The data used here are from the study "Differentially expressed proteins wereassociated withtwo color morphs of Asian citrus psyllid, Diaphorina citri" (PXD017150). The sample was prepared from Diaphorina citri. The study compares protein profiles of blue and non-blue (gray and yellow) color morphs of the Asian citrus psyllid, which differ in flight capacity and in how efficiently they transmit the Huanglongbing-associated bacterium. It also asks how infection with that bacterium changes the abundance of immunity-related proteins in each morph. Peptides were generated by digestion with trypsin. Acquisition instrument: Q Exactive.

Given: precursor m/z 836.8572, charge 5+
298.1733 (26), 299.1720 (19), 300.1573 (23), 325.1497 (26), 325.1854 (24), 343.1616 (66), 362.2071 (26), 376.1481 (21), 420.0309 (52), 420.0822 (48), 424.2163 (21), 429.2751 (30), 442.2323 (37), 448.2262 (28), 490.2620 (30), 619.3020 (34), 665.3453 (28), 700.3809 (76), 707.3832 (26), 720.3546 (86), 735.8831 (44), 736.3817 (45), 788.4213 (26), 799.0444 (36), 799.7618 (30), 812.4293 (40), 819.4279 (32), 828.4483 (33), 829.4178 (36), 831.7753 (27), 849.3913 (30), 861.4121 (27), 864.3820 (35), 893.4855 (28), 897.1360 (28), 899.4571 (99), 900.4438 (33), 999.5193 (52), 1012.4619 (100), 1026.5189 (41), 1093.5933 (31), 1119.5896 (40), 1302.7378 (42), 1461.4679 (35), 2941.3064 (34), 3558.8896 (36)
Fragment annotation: 1012.4619 -> y9+, 720.3546 -> y7+, 343.1616 -> b3+, 442.2323 -> b4+, 619.3020 -> y6+, 849.3913 -> y8+, 490.2620 -> y5+, 362.2071 -> y3+, 325.1497 -> b3-H2O+, 325.1854 -> internal-LPN, 424.2163 -> b4-H2O+
Peptide matches:
1) QVDVPSFSGAFGILPNHVPTLAILKPGVITVYETEGASQK (60%)
Measured neutral mass: 4179.250 Da